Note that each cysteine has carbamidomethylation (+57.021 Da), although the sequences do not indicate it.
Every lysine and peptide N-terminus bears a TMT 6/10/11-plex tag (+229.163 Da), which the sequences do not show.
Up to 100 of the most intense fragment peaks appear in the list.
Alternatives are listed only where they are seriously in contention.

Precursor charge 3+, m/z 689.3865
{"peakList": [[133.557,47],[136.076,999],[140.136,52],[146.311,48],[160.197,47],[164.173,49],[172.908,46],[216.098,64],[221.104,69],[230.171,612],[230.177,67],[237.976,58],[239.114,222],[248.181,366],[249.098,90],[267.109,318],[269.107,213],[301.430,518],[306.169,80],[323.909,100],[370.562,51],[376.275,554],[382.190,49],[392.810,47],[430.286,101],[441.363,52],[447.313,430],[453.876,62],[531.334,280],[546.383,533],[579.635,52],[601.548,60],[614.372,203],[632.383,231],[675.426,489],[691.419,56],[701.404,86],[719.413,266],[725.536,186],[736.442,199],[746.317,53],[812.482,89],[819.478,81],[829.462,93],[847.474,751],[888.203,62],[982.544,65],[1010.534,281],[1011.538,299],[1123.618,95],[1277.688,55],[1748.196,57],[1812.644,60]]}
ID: SLTTSQYLMHEVAK 0.99
Modified residues: only the fixed ones
Calculated monoisotopic mass: 2065.1284 Da
Matched intensity: 75%
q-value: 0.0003
Species: Mus musculus
Order not fixed by the main ion series: S1-L2
Matched peaks: imm. Y 136.076, b6 847.474, intact tag 230.171, y1 376.275, y3 546.383, y4 675.426, y2 447.313, int HE 267.109, b7 isotope 1011.538, b7 1010.534, b3 531.334, b5 719.413, b4 632.383, int HE-CO 239.114, int MH 269.107, b4-H2O 614.372, b2 430.286, b8 1123.618, b6-H2O 829.462, int HE-H2O 249.098, y5 812.482, b5-H2O 701.404, a6 819.478, a7 982.544, int SQ 216.098, a5 691.419, int LMH 382.190

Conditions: Species: Mus musculus. The proteins had been digested by trypsin. Instrument: Q Exactive HF; fragmentation: HCD.